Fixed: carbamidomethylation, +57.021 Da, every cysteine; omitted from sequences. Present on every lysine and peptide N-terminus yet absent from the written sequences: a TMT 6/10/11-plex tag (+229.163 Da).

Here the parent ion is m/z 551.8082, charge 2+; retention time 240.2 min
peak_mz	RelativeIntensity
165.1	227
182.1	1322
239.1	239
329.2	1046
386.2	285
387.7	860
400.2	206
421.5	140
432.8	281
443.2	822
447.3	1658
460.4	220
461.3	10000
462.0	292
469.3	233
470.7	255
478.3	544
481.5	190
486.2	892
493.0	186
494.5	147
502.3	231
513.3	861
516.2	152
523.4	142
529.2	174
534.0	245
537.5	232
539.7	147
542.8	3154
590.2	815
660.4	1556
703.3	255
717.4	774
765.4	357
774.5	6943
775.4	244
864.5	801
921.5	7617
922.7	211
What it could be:
#1 VALFGGFY, probability 0.98
Modified residues: only the fixed ones
Error: -3.9 ppm
Share of listed intensity explained: 58%
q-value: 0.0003
Residues the ladder does not order: V1-A2, G6-F7
Marked peaks: y1 +Y 182.1, y3 +GF 386.2, y4 +G 443.2, y5 +F 590.2, y6 +L 703.3, b2 +VA 400.2, b3 +L 513.3, b4 +F 660.4, b5 +G 717.4, b7 +GF 921.5, y2 or b1 329.2, b6 or y7 774.5, parent-H2O^2 542.8, b7 M+1 922.7

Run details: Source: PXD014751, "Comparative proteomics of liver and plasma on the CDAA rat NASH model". The sample was taken from Rattus norvegicus. Conditions of this sample: strain: Han Wistar (RjHan:WI); time: 12 weeks on diet; diet: CDAA and CSAA animals mixed in one TMT plex. Protein cleavage by trypsin. These are CID spectra acquired on Orbitrap Fusion Lumos. Low-resolution MS/MS; allow 0.5 m/z on fragment masses.